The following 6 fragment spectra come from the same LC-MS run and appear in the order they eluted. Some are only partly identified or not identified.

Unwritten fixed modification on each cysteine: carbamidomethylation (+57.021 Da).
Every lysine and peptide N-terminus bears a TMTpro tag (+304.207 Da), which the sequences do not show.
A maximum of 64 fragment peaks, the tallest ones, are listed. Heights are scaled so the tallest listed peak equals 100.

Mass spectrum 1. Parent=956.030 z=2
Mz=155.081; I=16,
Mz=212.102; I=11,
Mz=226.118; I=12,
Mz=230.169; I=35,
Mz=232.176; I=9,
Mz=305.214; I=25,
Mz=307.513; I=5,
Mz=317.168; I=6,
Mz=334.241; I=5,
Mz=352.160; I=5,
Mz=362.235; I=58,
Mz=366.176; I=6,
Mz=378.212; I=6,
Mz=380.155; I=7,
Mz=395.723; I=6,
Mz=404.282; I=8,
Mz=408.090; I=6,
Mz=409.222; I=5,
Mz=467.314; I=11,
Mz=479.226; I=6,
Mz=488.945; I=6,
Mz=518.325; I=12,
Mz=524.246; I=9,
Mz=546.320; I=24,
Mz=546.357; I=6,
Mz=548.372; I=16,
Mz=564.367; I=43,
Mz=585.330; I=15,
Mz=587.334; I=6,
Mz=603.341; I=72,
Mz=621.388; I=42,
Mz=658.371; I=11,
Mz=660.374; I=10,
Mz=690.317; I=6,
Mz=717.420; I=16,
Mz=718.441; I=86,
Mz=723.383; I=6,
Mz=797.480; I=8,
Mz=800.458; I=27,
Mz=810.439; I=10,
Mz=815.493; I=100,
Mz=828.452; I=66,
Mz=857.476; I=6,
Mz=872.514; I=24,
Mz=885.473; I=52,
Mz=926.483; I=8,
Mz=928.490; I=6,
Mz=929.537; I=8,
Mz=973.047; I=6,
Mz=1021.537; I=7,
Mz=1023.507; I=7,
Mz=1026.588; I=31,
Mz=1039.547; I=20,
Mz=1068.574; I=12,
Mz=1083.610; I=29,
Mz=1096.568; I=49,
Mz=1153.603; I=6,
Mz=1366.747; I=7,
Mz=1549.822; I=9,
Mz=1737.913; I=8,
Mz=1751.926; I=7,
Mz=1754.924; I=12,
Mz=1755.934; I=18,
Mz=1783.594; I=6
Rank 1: GPSGPQGPGGPPGP(ox)K
How sure: moderate
Could also be: GPSGPQGPGGPP(ox)GPK - very low
Same sequence; the site is what is uncertain.
Peak identities, assuming the first: y(2) (564.367), y(3) (621.388), y(4) (718.441), y(5) (815.493), y(6) (872.514), y(7) (929.537), y(8) (1026.588), y(9) (1083.610), y(14) (1549.822), b(1) (362.235), b(3) (546.320), b(4) (603.341), b(6) (828.452), b(7) (885.473), b(9) (1039.547), b(10) (1096.568), y(2)-H2O (546.357), b(4)-H2O (585.330), b(6)-H2O (810.439), b(9)-H2O (1021.537), a(1) (334.241), a(3) (518.325), a(6) (800.458), a(7) (857.476), a(10) (1068.574), int(GP) (155.081), int(GPG) (212.102), int(PQ) (226.118), int(PSGPQG) (524.246), tag ion (305.214)

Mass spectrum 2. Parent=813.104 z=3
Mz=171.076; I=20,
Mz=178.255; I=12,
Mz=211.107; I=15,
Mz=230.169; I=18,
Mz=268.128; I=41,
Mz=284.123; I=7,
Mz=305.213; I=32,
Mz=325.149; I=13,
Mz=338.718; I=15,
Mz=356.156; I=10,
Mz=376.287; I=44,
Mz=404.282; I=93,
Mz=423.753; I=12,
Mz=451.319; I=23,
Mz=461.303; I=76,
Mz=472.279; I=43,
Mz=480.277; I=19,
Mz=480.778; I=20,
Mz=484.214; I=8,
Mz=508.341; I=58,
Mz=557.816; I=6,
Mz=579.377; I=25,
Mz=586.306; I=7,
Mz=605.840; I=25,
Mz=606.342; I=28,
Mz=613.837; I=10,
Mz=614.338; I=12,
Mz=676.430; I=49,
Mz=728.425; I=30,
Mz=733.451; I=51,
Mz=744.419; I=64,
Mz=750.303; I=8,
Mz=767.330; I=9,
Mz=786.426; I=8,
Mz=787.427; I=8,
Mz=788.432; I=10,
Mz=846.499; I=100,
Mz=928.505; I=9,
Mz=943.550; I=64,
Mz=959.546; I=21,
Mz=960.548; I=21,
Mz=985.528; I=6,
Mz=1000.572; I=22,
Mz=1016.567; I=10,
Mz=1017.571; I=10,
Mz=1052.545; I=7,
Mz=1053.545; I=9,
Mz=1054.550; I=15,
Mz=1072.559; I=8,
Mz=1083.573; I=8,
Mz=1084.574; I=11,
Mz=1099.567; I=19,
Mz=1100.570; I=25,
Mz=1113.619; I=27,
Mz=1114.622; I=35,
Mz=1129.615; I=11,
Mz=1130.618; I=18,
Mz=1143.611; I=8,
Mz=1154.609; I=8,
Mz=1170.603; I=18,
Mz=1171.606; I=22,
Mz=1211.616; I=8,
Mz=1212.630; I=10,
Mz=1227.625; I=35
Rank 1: VGP(ox)P(ox)GPSGNAGPP(ox)GPP(ox)GPAGK
How sure: low
Could also be: VGPP(ox)GP(ox)SGNAGPP(ox)GPP(ox)GPAGK - very low
Same sequence; the site is what is uncertain.
Peak identities, assuming the first: y(1) (451.319), y(2) (508.341), y(3) (579.377), y(4) (676.430), y(4)^2+ (338.718), y(5) (733.451), y(6) (846.499), y(6)^2+ (423.753), y(7) (943.550), y(7)^2+ (472.279), y(8) (1000.572), y(9) (1113.619), y(10)^2+ (605.840), b(1) (404.282), b(2) (461.303), b(5) (744.419), b(7) (928.505), b(8) (985.528), b(9) (1099.567), b(10) (1170.603), b(11) (1227.625), a(1) (376.287), int(GP(ox)) (171.076), int(PP(ox)) (211.107), int(P(ox)GP) (268.128), int(GP(ox)P(ox)) (284.123), int(GPP(ox)G) (325.149), int(PSGN) (356.156), int(PSGNAG) (484.214), tag ion (305.213), y(10)^2+ iso1 (606.342), b(9) iso1 (1100.570), y(9) iso1 (1114.622), b(10) iso1 (1171.606)

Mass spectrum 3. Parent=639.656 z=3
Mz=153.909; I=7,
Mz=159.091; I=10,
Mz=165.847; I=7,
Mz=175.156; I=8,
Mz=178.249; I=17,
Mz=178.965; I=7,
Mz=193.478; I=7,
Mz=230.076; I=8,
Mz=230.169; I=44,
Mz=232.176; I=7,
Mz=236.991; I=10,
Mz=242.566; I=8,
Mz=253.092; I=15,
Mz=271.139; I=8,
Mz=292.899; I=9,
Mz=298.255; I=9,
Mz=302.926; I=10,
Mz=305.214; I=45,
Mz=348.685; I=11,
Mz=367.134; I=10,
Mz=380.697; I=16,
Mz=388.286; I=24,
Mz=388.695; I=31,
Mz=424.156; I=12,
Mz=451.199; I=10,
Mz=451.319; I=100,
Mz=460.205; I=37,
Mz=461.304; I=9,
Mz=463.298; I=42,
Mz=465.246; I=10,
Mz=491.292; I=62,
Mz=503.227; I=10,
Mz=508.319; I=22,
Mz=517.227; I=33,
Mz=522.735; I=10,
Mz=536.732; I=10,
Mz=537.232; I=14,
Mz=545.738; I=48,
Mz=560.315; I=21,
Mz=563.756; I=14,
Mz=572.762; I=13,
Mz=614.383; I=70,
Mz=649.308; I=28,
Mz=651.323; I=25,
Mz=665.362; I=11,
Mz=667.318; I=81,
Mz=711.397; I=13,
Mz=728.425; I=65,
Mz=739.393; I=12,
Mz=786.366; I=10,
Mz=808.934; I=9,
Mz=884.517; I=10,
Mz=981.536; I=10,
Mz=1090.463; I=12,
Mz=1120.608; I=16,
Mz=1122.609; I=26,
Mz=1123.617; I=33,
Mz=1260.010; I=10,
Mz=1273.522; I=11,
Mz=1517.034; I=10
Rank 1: WCH(ox)DNGVNYK
How sure: moderate
Peak identities: y(1) (451.319), y(2) (614.383), y(3) (728.425), y(5) (884.517), b(1) (491.292), b(2) (651.323), b(4)^2+ (460.205), b(5)^2+ (517.227), b(6) (1090.463), b(6)^2+ (545.738), y(3)-NH3 (711.397), y(6)-NH3 (981.536), b(3)-H2O (786.366), b(4)-H2O^2+ (451.199), b(6)-H2O^2+ (536.732), a(1) (463.298), int(DN) (230.076), int(NGV) (271.139), W immonium (159.091), tag ion (305.214), b(6)-H2O^2+ iso1 (537.232)

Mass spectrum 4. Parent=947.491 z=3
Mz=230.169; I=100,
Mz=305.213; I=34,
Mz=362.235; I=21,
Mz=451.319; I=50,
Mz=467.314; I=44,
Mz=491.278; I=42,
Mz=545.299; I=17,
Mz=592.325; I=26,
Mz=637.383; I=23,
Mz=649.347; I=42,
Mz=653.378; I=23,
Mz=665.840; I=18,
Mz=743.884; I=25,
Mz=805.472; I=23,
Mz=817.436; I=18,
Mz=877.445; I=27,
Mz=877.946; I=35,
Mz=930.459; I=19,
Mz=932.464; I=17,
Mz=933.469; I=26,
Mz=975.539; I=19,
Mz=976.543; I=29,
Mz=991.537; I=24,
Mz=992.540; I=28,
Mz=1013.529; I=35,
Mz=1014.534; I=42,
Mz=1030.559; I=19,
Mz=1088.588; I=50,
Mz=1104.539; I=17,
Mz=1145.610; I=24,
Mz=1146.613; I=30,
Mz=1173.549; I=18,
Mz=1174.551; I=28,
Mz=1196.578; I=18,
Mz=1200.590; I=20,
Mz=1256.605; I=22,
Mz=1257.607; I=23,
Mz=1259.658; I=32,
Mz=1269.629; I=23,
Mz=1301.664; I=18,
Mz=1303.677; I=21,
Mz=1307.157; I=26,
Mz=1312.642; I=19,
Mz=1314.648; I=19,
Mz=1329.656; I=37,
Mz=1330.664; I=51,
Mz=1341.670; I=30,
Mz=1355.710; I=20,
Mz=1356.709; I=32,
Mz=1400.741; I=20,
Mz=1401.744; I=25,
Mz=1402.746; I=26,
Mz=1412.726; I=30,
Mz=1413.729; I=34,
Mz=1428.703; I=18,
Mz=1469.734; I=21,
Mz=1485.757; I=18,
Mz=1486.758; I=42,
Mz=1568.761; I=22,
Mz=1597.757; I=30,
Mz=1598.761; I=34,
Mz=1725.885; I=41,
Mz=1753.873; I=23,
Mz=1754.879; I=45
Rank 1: GETGPAGRP(ox)GEVGPP(ox)GP(ox)P(ox)GPAGEK
How sure: moderate
Peak identities: y(1) (451.319), y(3) (637.383), y(5) (805.472), y(7) (975.539), y(8) (1088.588), y(9) (1145.610), y(11) (1355.710), y(12) (1412.726), b(1) (362.235), b(2) (491.278), b(3) (592.325), b(4) (649.347), b(6) (817.436), b(8) (1030.559), b(13) (1485.757), b(17)^2+ (933.469), b(8)-NH3 (1013.529), b(11)-NH3 (1312.642), tag ion (305.213), b(8)-NH3 iso1 (1014.534), y(9) iso1 (1146.613), y(11) iso1 (1356.709), y(12) iso1 (1413.729)

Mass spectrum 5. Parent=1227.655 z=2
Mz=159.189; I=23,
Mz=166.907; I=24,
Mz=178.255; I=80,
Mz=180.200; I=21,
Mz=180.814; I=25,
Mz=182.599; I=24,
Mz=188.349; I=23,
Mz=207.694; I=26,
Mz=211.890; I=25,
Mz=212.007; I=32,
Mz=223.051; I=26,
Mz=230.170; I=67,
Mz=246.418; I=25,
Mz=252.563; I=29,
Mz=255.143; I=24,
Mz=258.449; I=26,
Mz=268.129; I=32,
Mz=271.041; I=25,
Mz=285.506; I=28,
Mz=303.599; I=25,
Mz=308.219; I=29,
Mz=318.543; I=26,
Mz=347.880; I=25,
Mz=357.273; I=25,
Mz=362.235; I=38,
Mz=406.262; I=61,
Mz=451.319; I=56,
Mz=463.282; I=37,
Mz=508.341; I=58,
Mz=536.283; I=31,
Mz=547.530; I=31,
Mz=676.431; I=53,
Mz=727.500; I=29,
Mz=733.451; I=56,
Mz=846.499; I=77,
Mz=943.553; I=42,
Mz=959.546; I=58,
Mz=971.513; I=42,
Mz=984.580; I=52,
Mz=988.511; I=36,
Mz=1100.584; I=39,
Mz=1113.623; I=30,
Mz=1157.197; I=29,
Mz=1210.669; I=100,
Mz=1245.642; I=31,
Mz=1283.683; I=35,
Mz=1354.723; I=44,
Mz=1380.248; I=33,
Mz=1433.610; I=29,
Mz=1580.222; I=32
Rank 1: TGP(ox)P(ox)GPSGISGPP(ox)GPP(ox)GPAGK
How sure: very low
Could also be: TGPP(ox)GP(ox)SGISGPP(ox)GPP(ox)GPAGK - very low
Same sequence; the site is what is uncertain.
Peak identities, assuming the first: y(1) (451.319), y(2) (508.341), y(4) (676.431), y(5) (733.451), y(6) (846.499), y(7) (943.553), y(9) (1113.623), y(10) (1210.669), y(12) (1354.723), b(1) (406.262), b(2) (463.282), b(9) (1100.584), int(P(ox)GP) (268.129)

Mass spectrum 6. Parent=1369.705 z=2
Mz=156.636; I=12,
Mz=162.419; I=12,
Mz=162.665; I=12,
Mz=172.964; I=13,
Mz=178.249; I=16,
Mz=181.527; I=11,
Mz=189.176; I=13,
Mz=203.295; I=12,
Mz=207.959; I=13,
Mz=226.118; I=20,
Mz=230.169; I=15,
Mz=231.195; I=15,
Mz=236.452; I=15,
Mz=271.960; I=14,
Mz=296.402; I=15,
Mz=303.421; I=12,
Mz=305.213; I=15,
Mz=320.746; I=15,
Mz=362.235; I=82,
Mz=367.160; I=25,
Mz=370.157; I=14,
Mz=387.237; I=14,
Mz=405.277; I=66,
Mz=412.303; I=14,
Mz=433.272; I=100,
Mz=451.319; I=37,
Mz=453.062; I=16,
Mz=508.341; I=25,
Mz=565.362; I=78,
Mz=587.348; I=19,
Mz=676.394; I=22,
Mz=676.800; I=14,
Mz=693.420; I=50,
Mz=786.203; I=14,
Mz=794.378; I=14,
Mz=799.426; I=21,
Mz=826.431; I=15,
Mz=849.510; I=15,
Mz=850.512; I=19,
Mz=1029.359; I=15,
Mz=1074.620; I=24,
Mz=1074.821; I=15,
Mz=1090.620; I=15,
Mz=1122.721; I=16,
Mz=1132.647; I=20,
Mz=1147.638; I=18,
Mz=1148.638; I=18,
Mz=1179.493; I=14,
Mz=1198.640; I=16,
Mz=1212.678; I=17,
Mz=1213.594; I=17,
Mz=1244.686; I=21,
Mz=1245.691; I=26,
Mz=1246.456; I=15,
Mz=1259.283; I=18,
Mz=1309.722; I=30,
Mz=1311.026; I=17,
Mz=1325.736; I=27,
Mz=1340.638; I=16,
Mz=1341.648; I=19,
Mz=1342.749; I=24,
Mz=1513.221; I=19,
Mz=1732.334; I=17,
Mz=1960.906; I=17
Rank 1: GAPGPDGNNGAQGPP(ox)GPQGVQGGK
How sure: low
Could also be: GAPGPDGNNGAQGPPGP(ox)QGVQGGK - very low
Same sequence; the site is what is uncertain.
Peak identities, assuming the first: y(1) (451.319), y(2) (508.341), y(3) (565.362), y(4) (693.420), y(6) (849.510), y(8) (1074.620), y(10) (1244.686), b(1) (362.235), b(2) (433.272), b(4) (587.348), b(6) (799.426), b(12) (1340.638), y(4)-NH3 (676.394), a(2) (405.277), int(PQ) (226.118), int(PGPD) (367.160), tag ion (305.213), y(10) iso1 (1245.691), b(12) iso1 (1341.648)

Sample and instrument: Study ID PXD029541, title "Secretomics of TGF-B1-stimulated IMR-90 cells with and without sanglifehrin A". This one is from Homo sapiens. Digestion was done with trypsin.